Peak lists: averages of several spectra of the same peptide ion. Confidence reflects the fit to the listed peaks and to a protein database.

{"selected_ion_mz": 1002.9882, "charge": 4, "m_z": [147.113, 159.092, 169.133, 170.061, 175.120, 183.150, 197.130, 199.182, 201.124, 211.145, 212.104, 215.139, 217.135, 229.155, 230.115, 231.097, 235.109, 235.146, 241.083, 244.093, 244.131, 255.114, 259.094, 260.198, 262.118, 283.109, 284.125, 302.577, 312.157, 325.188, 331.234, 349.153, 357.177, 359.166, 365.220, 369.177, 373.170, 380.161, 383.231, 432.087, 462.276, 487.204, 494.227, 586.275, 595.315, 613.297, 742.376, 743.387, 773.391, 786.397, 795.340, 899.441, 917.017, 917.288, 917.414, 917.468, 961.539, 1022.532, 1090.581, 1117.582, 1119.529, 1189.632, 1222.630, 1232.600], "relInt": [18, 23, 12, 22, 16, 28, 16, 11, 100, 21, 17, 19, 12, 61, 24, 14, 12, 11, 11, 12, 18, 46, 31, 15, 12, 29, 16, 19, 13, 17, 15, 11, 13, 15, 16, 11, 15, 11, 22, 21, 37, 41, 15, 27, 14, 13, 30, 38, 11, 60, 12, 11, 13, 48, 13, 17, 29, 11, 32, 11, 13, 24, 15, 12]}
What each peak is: y1 +K (147.113), y2 +L (260.198), y3 +A (331.234), y4 +M (462.276), y9 (961.539), y10 +E (1090.581), b4 (487.204), b5 +V (586.275), a2 (201.124), int. APN(+0.98) (284.125), int. SFN (349.153)
What it could be:
#1 DIEEVYLN(+0.98)GDLEHGAPN(+0.98)ILN(+0.98)VSFNYVEGESLIMALK (long shot, 30%)
#2 DIEEVYLN(+0.98)GDLEHGAPN(+0.98)ILNVSFN(+0.98)YVEGESLIMALK (long shot, 25%)
#3 DIEEVYLN(+0.98)GDLEHGAPNILN(+0.98)VSFN(+0.98)YVEGESLIMALK (long shot, 25%)
#4 DIEEVYLNGDLEHGAPN(+0.98)ILN(+0.98)VSFN(+0.98)YVEGESLIMALK (long shot, 5%)
Too few site-determining ions to place the modification firmly.
From protein: Cysteine desulfurase IscS (iscS, P0A6B7)
Residues: 283-318
Taxon: Escherichia coli

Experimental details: Organism of origin: Escherichia coli. Fragmentation was carried out by HCD.